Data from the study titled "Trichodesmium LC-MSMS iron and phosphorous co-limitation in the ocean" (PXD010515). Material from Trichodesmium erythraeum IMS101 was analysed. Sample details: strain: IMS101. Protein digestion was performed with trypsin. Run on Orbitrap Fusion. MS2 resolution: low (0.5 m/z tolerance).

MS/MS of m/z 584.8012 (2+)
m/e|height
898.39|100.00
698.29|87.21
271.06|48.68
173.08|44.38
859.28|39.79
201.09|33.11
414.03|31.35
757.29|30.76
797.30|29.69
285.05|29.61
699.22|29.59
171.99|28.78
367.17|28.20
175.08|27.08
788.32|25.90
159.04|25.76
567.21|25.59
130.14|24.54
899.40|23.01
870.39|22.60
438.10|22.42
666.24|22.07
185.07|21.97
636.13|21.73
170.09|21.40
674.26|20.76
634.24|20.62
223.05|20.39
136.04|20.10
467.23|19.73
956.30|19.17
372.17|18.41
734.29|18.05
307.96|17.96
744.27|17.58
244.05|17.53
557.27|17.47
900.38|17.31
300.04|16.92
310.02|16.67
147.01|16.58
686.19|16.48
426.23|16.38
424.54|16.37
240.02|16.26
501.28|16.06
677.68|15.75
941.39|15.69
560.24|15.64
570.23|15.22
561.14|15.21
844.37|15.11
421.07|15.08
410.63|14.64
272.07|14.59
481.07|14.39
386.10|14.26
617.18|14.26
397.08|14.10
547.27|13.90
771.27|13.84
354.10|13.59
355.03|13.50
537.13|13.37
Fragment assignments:
  175.08 y1 +R
  698.29 y6
  797.30 y7 +V
  898.39 y8 +T
  171.99 b2 +NG
  271.06 b3 +V
  372.17 b4 +T
  354.10 b4-18
  788.32 b8-18
  699.22 y6 iso1
  899.40 y8 iso1
Proposed peptide: NGVTVFSTSTR (0.99)
Modifications: none
Molecular formula: C49H81N15O18
Monoisotopic mass: 1167.5884 Da
Protein: Aconitate hydratase B (Tery_0664, Q118H1)
Observed mass: 1167.588 Da
Residues whose order the peaks leave open: N1-G2, F6-T10